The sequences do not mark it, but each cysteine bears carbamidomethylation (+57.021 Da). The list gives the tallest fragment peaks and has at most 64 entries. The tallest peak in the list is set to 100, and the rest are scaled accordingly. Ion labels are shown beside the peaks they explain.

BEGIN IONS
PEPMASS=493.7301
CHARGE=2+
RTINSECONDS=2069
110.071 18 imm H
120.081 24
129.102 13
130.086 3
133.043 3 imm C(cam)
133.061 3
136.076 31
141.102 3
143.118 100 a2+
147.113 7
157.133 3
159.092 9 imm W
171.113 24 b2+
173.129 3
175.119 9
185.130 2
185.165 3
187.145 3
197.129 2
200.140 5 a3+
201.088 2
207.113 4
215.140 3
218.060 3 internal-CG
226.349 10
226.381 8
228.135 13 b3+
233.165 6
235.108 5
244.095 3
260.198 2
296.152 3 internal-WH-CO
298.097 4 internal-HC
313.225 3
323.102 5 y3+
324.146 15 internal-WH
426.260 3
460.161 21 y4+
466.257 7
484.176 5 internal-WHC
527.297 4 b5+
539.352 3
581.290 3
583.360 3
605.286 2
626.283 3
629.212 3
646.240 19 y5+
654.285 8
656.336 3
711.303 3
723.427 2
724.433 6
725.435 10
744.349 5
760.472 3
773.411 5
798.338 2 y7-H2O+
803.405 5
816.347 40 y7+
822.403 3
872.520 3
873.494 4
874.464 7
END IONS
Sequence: AVGIWHCGS - firm, 99%
Mods: only the fixed ones
Elemental formula: C43H63N13O12S
Share of listed intensity explained: 54%
Cleavages seen: 5 of 8
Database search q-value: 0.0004
Protein match: Large ribosomal subunit protein eL43 (RPL37A, P61513)
Location: 51-59
Species: Homo sapiens
Precursor neutral mass: 985.446 Da
Specificity: one end was not made by the enzyme

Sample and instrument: In terms of species, the sample is from Homo sapiens. The protease here was trypsin. Acquisition: HCD on Orbitrap Exploris 480.